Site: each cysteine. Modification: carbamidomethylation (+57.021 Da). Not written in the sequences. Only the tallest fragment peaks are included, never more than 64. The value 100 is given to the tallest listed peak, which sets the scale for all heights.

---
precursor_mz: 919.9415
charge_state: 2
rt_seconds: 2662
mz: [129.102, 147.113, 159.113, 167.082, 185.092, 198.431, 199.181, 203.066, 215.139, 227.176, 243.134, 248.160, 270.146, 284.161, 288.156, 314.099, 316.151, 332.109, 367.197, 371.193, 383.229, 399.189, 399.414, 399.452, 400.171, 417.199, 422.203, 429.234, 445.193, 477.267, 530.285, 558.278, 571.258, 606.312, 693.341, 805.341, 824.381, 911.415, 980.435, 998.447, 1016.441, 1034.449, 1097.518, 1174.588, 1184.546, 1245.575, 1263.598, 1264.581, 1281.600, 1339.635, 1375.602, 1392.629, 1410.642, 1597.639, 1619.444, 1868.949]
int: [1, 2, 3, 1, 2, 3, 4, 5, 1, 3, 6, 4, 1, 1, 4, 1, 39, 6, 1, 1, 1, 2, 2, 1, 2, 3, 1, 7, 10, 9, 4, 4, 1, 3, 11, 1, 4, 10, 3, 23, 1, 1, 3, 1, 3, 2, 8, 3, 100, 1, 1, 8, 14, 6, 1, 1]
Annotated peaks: [(147.113, "y1"), (248.160, "y2"), (477.267, "y4"), (606.312, "y5"), (693.341, "y6"), (824.381, "y7"), (911.415, "y8"), (998.447, "y9"), (1097.518, "y10"), (1184.546, "y11"), (1281.600, "y12"), (1410.642, "y13"), (203.066, "b2"), (316.151, "b3"), (429.234, "b4"), (558.278, "b5"), (129.102, "y1-18"), (980.435, "y9-18"), (1263.598, "y12-18"), (1264.581, "y12-17"), (1392.629, "y13-18"), (288.156, "a3"), (530.285, "a5"), (167.082, "int(PS-18)"), (185.092, "int(PS)"), (199.181, "int(II-28)"), (215.139, "int(IE-28)"), (227.176, "int(II)"), (243.134, "int(IE)"), (284.161, "int(PSV)"), (371.193, "int(PSVS)")]
Sequence: SDIIEPSVSSMSETQTK
Probability correct: 0.99
Lower-ranked matches: -
Theoretical neutral mass: 1837.8615 Da; Mass error: +3.8 ppm; Bonds covered: 14 of 16; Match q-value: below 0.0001; From protein: UBX domain-containing protein 4 (A0A3Q0KDE0); Protein's organism: Schistosoma mansoni; Neutral mass: 1837.868 Da; Order not shown by the fragments: S1-D2, T14-Q15

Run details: The sample was taken from Schistosoma mansoni. Recorded for this sample: material: esophageal fragment; time: adult, 45 days after mouse infection. The peptides result from digestion with trypsin.